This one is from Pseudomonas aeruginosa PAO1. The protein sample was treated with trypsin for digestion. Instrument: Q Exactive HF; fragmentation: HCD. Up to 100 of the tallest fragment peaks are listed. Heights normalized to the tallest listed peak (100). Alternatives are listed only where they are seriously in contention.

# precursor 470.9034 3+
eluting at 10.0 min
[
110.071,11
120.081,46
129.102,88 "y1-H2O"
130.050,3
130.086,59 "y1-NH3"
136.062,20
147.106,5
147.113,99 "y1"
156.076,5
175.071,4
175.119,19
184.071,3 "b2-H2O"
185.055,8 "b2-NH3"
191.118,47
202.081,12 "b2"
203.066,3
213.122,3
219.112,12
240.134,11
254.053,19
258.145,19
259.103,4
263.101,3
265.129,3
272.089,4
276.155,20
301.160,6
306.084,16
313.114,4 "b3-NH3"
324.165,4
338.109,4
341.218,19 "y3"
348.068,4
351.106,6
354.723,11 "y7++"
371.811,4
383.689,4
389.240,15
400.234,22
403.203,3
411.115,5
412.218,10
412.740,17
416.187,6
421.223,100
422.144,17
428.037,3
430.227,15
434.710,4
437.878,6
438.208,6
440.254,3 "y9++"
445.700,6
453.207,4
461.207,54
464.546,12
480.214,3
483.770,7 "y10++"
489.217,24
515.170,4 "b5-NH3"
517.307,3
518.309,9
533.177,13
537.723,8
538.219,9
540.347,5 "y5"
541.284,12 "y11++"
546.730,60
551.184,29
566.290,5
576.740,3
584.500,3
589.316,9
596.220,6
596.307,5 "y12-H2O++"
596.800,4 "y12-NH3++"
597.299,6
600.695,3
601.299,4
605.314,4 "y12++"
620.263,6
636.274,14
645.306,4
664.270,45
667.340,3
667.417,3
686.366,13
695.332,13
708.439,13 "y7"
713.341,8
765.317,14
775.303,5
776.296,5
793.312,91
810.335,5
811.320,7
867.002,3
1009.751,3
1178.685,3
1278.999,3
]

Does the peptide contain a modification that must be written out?
No modifications to list.

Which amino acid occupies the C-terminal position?
Residue: lysine (K).

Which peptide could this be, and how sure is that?
SNQDSGNPAAKPPK (99%)

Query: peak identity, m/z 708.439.
You are looking at y7 at m/z 708.439, which corresponds to the last 7 residues (PAAKPPK), charge 1+.

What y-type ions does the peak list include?
y1, y3, y5, y7, y9, y10, y11 and y12.